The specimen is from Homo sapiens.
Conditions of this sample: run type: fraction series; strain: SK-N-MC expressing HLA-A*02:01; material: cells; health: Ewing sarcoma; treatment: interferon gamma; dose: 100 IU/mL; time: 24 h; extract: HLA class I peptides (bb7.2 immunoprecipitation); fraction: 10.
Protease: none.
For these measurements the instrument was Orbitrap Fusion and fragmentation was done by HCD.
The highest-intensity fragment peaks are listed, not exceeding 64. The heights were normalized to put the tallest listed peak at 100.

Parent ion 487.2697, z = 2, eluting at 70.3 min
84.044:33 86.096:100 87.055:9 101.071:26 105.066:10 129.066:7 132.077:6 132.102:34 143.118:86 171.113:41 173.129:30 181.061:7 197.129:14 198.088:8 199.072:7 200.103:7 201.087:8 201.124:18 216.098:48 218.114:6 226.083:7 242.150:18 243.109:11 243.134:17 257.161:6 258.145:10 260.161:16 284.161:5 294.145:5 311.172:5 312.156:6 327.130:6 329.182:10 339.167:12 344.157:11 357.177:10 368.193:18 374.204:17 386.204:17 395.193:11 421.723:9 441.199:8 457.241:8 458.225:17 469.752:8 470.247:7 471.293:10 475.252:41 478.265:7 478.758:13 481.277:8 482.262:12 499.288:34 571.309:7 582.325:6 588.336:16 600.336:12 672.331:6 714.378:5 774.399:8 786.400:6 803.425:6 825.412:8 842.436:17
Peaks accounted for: 132.102 y1+ +L, 260.161 y2+ +Q, 374.204 y3+ +N, 475.252 y4+ +T, 588.336 y5+ +I, 803.425 y7+ +SQ, 171.113 b2+ +GL, 258.145 b3+ +S, 386.204 b4+ +Q, 499.288 b5+ +I, 600.336 b6+ +T, 714.378 b7+ +N, 842.436 b8+ +Q, 242.150 y2-H2O+, 243.134 y2-NH3+, 357.177 y3-NH3+, 457.241 y4-H2O+, 458.225 y4-NH3+, 571.309 y5-NH3+, 786.400 y7-NH3+, 368.193 b4-H2O+, 481.277 b5-H2O+, 482.262 b5-NH3+, 582.325 b6-H2O+, 825.412 b8-NH3+, 143.118 a2+, 471.293 a5+, 478.265 prec-H2O++, 478.758 prec-NH3++, 173.129 int LS-CO, 198.088 int SQ-H2O, 201.124 int LS, 216.098 int SQ, 243.109 int NQ, 311.172 int LSQ-H2O, 329.182 int LSQ, 344.157 int TNQ, 84.044 immonium Q-NH3, 86.096 immonium L/I, 87.055 immonium N, 101.071 immonium Q
Best candidate: GLSQITNQL (prob. 99%)
Formula: C41H72N12O15; Monoisotopic mass: 972.5240 Da; Precursor mass error: +0.9 ppm; Backbone bonds with an ion: 7 of 8; Protein: Ubiquitin carboxyl-terminal hydrolase 34 (USP34, Q70CQ2); Protein positions: 333-341; Organism: Homo sapiens; Precursor neutral mass: 972.525 Da; Residues the ladder does not order: G1-L2